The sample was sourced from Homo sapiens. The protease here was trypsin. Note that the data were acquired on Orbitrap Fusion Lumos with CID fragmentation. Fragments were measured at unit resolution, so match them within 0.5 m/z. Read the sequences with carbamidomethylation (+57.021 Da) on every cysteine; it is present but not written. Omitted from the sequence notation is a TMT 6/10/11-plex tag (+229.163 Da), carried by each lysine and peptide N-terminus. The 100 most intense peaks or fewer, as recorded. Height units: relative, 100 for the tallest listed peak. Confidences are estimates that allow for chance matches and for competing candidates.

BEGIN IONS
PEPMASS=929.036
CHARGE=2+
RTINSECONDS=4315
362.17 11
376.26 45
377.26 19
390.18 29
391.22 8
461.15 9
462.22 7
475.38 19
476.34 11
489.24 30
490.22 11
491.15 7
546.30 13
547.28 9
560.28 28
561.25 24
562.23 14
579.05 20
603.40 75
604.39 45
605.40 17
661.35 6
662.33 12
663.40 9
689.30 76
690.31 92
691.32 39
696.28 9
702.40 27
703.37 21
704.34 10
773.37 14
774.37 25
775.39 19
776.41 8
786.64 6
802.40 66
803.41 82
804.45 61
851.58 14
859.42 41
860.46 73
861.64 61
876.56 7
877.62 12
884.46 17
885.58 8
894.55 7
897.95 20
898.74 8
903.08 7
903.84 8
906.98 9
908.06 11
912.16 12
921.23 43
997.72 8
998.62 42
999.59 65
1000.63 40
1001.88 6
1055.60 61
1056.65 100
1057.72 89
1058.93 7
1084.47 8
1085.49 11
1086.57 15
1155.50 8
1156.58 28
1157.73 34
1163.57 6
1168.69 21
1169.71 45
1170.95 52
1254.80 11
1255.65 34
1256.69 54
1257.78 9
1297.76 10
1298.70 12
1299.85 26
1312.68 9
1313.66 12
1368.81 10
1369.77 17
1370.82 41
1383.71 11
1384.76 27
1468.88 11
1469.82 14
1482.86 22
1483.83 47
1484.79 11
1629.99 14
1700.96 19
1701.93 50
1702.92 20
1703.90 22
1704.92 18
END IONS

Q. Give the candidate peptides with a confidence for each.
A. CVAELGPQAVGAVK (confident, 99%)

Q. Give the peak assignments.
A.
m/z 362.17: a1
m/z 376.26: y1
m/z 390.18: b1
m/z 391.22: b1 iso1
m/z 461.15: a2
m/z 475.38: y2
m/z 489.24: b2
m/z 490.22: b2 iso1
m/z 546.30: y3
m/z 560.28: b3
m/z 603.40: y4
m/z 661.35: a4
m/z 689.30: b4
m/z 702.40: y5
m/z 773.37: y6
m/z 774.37: a5
m/z 802.40: b5
m/z 859.42: b6
m/z 884.46: y7-NH3
m/z 885.58: y7-NH3 iso1
m/z 998.62: y8
m/z 1055.60: y9
m/z 1084.47: b8
m/z 1155.50: b9
m/z 1168.69: y10
m/z 1297.76: y11
m/z 1368.81: y12

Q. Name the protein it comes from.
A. Secretoglobin family 3A member 1 (SCGB3A1, Q96QR1), residues 78 to 91.

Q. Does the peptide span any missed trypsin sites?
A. No, none.

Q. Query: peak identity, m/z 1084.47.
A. Peak m/z 1084.47 -> b8: the first 8 residues (CVAELGPQ), charge 1+.